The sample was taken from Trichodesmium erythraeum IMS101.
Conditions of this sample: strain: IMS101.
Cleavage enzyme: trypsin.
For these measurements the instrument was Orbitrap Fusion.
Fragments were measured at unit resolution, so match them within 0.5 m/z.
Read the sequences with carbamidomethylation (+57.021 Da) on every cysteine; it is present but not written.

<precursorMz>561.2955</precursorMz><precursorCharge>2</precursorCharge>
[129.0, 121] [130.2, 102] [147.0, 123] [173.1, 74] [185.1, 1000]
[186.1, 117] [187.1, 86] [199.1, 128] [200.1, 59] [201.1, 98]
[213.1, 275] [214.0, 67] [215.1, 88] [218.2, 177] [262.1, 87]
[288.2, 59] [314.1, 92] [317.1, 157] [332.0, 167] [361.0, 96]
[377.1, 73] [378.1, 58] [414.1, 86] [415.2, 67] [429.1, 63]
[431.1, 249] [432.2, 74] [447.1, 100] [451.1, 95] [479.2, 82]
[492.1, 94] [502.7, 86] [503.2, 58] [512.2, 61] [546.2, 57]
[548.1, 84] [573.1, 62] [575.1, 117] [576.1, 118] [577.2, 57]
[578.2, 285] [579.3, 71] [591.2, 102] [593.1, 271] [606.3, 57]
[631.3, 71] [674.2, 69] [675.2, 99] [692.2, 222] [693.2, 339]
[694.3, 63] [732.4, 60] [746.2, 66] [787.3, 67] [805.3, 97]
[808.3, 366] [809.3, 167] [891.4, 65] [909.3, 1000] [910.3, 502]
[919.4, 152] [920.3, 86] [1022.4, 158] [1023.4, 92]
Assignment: VLTDDFNVAK, confident, 99%
Modifications: none
Molecular formula: C50H80N12O17
Calculated monoisotopic mass: 1120.5764 Da
Intensity explained: 63%
Backbone bonds with an ion: 9 of 9
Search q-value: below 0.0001
Taxon: Trichodesmium erythraeum
Precursor neutral mass: 1120.576 Da
Residues whose order the peaks leave open: none
Marked peaks: [(147.0, "y1"), (218.2, "y2"), (317.1, "y3"), (431.1, "y4"), (578.2, "y5"), (693.2, "y6"), (808.3, "y7"), (909.3, "y8"), (1022.4, "y9"), (213.1, "b2"), (314.1, "b3"), (429.1, "b4"), (805.3, "b7"), (129.0, "y1-H2O"), (201.1, "y2-NH3"), (414.1, "y4-NH3"), (675.2, "y6-H2O"), (891.4, "y8-H2O"), (674.2, "b6-NH3"), (787.3, "b7-H2O"), (185.1, "a2"), (432.2, "y4 13C"), (579.3, "y5 13C"), (694.3, "y6 13C"), (809.3, "y7 13C"), (910.3, "y8 13C"), (1023.4, "y9 13C")]